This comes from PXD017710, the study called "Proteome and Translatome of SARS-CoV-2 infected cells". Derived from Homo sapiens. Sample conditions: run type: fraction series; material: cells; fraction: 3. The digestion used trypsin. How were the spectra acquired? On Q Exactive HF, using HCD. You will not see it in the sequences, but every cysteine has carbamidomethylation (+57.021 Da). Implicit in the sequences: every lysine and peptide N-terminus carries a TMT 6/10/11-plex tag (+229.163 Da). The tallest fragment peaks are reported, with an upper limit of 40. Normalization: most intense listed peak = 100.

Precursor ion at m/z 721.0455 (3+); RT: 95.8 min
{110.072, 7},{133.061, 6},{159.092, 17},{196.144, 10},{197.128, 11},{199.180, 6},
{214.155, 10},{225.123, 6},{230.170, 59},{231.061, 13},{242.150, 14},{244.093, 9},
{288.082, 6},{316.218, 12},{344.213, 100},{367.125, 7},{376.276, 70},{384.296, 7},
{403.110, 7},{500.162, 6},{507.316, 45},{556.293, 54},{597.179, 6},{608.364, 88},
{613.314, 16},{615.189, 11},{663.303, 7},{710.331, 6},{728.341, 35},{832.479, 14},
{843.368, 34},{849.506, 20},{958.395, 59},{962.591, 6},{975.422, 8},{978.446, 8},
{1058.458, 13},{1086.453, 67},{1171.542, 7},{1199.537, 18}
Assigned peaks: 344.21 = b1 | 608.36 = y3 | 376.28 = y1 | 1086.45 = b8 | 958.40 = b7 | 230.17 = tag ion | 556.29 = b3 | 507.32 = y2 | 728.34 = b5 | 843.37 = b6 | 849.51 = y5 | 1199.54 = b9 | 613.31 = b4 | 242.15 = int(QL) | 832.48 = y5-NH3 | 231.06 = int(DD) | 1058.46 = a8 | 316.22 = a1 | 615.19 = int(PDGDDD) | 214.16 = int(QL-CO) | 244.09 = int(DQ) | 1171.54 = a9 | 403.11 = int(DGDD) | 288.08 = int(DGD) | 710.33 = b5-H2O | 962.59 = y6 | 500.16 = int(PDGDD)
Proposed sequence: NPDGDDDQLIQITMK
Reliability: near certain
Modified residues: only the fixed ones; Chemical formula: C86[13C]8H155N21[15N]2O32S; Theoretical neutral mass: 2160.1138 Da; Share of listed intensity explained: 88%; Cleavages seen: 12 of 14; Source protein: Microsomal triglyceride transfer protein large subunit (MTTP, P55157); Organism: Homo sapiens; Residues the ladder does not order: P2-D3, Q11-I12